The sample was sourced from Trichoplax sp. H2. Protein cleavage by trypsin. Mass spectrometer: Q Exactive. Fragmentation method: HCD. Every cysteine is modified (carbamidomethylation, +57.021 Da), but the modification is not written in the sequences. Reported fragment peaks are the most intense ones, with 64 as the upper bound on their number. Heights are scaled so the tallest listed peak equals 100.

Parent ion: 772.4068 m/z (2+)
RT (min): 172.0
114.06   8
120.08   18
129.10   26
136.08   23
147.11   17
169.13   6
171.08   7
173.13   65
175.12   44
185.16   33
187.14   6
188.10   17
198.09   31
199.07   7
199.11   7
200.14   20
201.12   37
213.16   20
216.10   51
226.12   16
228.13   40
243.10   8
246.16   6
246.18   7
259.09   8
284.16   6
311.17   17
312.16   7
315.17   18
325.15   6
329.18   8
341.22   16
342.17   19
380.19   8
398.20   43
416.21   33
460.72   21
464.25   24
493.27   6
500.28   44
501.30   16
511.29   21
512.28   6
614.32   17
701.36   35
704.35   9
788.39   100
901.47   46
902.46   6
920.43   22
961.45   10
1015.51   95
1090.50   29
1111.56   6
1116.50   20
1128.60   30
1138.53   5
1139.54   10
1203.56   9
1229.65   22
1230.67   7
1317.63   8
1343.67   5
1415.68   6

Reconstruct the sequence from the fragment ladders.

The 2+ precursor at m/z 772.4068 corresponds to a neutral mass of 1542.799 Da.

y-ion ladder, read starting at the C-terminus, from H2O plus a proton (19.018):
y1 175.12: +156.10 = R
y? 500.28: +325.16 = residues not identified by this step
y? 614.32: +114.04 = N
y? 701.36: +87.04 = S
y? 788.39: +87.03 = S
y? 901.47: +113.08 = L/I
y? 1015.51: +114.04 = N
y? 1128.60: +113.09 = L/I
y? 1229.65: +101.05 = T
Gap from the last y ion to MH+: 314.16 = a gap, perhaps K + W, or Q + W

The b series is read from the N-terminus and starts from a proton (1.007):
b2 201.12: +200.11 = a gap, perhaps L/I + S, or T + V
b3 315.17: +114.05 = N
b4 416.21: +101.04 = T

What the steps support is [gap 200.11]NTLNLSSN[gap 325.16]R; they leave the rest open. Read L as L or I.

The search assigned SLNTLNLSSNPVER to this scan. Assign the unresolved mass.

200.11: SL, 200.116 by calculation
325.16: PVE, 325.164 by calculation
Its calculated mass is 1542.800 Da, and the precursor gives 1542.799.

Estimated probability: 99%
Fragment annotation: 788.39 y7+ | 1015.51 y9+ | 173.13 a2+ | 216.10 int. NT | 901.47 y8+ | 175.12 y1+ | 500.28 y4+ | 398.20 b4-H2O+ | 228.13 int. LN | 201.12 b2+ | 701.36 y6+ | 416.21 b4+ | 198.09 int. NT-H2O | 1128.60 y10+ | 1229.65 y11+ | 511.29 b5-H2O+ | 200.14 int. LN-CO | 315.17 b3+ | 614.32 y5+ | 311.17 int. NPV | 188.10 int. NT-CO | 341.22 int. LNL | 329.18 int. LNT | 1111.56 y10-NH3+